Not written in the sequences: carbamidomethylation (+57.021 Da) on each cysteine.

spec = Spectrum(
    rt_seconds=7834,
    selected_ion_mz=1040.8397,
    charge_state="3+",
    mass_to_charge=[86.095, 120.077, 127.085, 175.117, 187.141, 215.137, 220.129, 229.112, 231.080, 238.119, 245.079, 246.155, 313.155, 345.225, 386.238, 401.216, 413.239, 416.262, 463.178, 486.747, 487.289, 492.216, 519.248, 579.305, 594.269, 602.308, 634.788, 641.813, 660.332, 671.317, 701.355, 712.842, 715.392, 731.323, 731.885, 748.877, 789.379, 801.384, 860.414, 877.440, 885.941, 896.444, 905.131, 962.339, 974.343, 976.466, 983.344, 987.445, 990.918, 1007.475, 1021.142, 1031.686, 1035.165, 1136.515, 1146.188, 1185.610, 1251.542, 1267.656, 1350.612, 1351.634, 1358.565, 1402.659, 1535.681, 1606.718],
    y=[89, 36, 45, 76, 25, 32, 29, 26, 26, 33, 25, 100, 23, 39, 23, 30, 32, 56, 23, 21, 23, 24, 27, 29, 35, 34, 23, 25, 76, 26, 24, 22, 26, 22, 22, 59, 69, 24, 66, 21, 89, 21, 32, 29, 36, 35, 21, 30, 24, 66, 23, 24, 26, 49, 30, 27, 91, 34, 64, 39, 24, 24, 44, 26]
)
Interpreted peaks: 86.10 -> imm L/I, 175.12 -> y1+, 187.14 -> a2+, 215.14 -> b2+, 246.16 -> y2+, 345.23 -> y3+, 386.24 -> b3+, 416.26 -> y4+, 463.18 -> internal DEFA, 487.29 -> b4+, 602.31 -> b5+, 641.81 -> b11-H2O++, 660.33 -> y6+, 701.36 -> b12++, 715.39 -> b6+, 748.88 -> b13-H2O++, 789.38 -> y7+, 860.41 -> y8+, 877.44 -> b16-NH3++, 885.94 -> b16++, 1007.48 -> y9+, 1035.17 -> precursor-NH3+++, 1136.52 -> y10+, 1185.61 -> b10+, 1251.54 -> y11+, 1350.61 -> y12+, 1535.68 -> y14+, 1606.72 -> y15+
Ranking:
1) TLK[Carbamyl]TDLNDQLDTLANAVDEFAEDEAVAR - probable
Mods: carbamylation on K3 | Chemical formula: C131H210N36O52 | Calculated monoisotopic mass: 3119.4895 Da | Share of listed intensity explained: 58% | Cleavages seen: 20 of 27 | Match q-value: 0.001 | Protein match: Transcription antitermination protein (HFX_0025, I3R0K9) | Taxon: Haloferax mediterranei | Measured neutral mass: 3119.497 Da | Stretches of unproven order: T1-L2, N7-L10, D11-T12, N15-A16, D23-E24

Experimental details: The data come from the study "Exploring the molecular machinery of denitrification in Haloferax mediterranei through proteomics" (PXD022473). Sample: Haloferax mediterranei ATCC 33500. Sample details: strain: R-4 (ATCC 33500); material: membrane fraction (detergent micelles); genotype: wild type; treatment: anaerobic with 50 mM nitrate (denitrifying); time: 6 days anaerobic incubation; medium: 20% salt water with 0.5% yeast extract; extract: Triton X-100 solubilised membrane proteins; method: reversed-phase peptide LC, positive ESI QTOF, Auto MS/MS. Proteins were subjected to digestion with trypsin. Dissociation method: CID.